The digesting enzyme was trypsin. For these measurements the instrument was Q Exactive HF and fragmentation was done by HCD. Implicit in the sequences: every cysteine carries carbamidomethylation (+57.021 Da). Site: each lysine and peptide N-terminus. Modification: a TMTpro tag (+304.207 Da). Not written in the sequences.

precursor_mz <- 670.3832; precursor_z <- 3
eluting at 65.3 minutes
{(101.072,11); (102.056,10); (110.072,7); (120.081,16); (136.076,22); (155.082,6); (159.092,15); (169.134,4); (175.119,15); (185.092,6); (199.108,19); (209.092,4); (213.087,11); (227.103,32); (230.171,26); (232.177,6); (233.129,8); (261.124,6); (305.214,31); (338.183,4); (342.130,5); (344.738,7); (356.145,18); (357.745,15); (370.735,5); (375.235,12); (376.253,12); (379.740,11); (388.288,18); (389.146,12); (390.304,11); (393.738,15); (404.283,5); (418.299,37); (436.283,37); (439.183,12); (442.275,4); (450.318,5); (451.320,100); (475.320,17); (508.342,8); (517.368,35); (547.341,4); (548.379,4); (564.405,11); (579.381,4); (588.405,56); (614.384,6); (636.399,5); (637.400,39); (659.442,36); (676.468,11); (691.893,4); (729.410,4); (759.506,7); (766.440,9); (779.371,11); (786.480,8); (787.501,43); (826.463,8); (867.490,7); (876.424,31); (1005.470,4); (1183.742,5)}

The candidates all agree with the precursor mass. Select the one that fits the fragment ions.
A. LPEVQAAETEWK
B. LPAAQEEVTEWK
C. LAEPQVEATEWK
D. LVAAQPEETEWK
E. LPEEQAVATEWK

It is D, LVAAQPEETEWK.

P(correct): 0.90
Assigned peaks: y1 +K = 451.320, y2 +W = 637.400, y3 +E = 766.440, y4 +T = 867.490, b1 +L = 418.299, b2 +V = 517.368, b3 +A = 588.405, b4 +A = 659.442, b5 +Q = 787.501, a1 = 390.304, a5 = 759.506, int PEE = 356.145, immonium Q = 101.072, immonium E = 102.056, immonium W = 159.092, cleaved tag = 305.214